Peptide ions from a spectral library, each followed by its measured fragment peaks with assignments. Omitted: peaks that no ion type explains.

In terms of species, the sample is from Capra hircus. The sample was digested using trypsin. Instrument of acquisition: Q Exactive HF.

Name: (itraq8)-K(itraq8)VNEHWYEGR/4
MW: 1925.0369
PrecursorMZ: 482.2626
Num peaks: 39
102.055 71 imm(E)
110.071 999 imm(H)
112.087 35 imm(R-17)
136.076 72 imm(Y)
158.093 77 y1-17
159.091 406 imm(W)
175.119 97 y1
214.119 13 int(VN)
215.114 47 y2-17
232.140 211 y2
249.098 28 int(EH-18)
265.118 35 int(YE-28)
267.108 20 int(EH)
293.113 29 int(YE)
296.151 26 int(HW-28)
322.156 41 int(WY-28)
324.145 24 int(HW)
326.145 30 y7^3+
343.170 21 y3-18
344.157 23 y3-17
347.153 19 y5-17^2+
350.150 23 int(WY)
361.183 84 y3
369.256 332 b1^2+
381.152 13 int(NEH)
406.243 20 b5^3+
418.791 121 b2^2+
424.196 20 y6^2+
475.812 244 b3^2+
507.218 26 y4-17
524.246 296 y4
540.333 173 b4^2+
608.864 32 b5^2+
693.301 22 y5-17
710.326 295 y5
737.510 17 b1
847.382 40 y6
976.429 12 y7
1090.463 13 y8
Estimated confidence: 0.99